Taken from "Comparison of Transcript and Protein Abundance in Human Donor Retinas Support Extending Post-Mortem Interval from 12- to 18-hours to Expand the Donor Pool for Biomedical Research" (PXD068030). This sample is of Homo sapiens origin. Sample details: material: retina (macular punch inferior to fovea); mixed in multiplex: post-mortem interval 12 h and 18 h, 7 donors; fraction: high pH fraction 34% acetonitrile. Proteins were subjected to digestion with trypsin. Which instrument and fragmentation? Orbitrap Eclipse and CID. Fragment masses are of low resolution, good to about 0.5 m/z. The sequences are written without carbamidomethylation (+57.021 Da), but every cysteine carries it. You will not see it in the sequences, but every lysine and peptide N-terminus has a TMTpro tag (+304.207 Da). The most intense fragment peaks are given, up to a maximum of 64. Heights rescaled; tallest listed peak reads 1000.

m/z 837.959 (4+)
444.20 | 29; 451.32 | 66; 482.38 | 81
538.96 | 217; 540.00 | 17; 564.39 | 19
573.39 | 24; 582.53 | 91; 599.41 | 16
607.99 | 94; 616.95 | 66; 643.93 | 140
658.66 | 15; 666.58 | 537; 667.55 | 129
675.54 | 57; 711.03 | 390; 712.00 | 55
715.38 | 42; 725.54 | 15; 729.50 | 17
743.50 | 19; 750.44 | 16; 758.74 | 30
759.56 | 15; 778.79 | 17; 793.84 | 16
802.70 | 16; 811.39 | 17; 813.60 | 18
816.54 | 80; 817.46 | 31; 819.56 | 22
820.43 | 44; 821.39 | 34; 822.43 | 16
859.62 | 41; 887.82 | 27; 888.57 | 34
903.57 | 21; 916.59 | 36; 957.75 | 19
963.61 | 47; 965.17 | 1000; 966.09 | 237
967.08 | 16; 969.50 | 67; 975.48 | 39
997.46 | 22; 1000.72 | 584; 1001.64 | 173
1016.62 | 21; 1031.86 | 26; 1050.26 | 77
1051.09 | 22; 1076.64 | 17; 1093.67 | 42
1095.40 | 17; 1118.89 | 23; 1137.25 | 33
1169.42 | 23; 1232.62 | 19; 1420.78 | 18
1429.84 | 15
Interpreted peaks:
| m/z | ion |
|---|---|
| 444.20 | y4 |
| 887.82 | y14^2+ |
| 916.59 | y15^2+ +G |
| 965.17 | y16^2+ +P |
| 643.93 | y16^3+ |
| 1000.72 | y17^2+ +A |
| 1050.26 | y18^2+ +V |
| 1093.67 | y19^2+ +S |
| 1137.25 | y20^2+ +S |
| 963.61 | b6 |
| 482.38 | b6^2+ |
| 538.96 | b7^2+ +I |
| 582.53 | b8^2+ +S |
| 711.03 | b11^2+ +SVA |
| 816.54 | b5 or b14^2+ |
Ranked matches:
* LDLGIFISSVAPGGPADLDGCLKPGDR, highly likely, 90%
Elemental formula: C136[13C]14H244N34[15N]4O45S
Bond coverage: 9 of 26
Species: Homo sapiens
Stretches of unproven order: L1-F6, G14-K23, P24-R27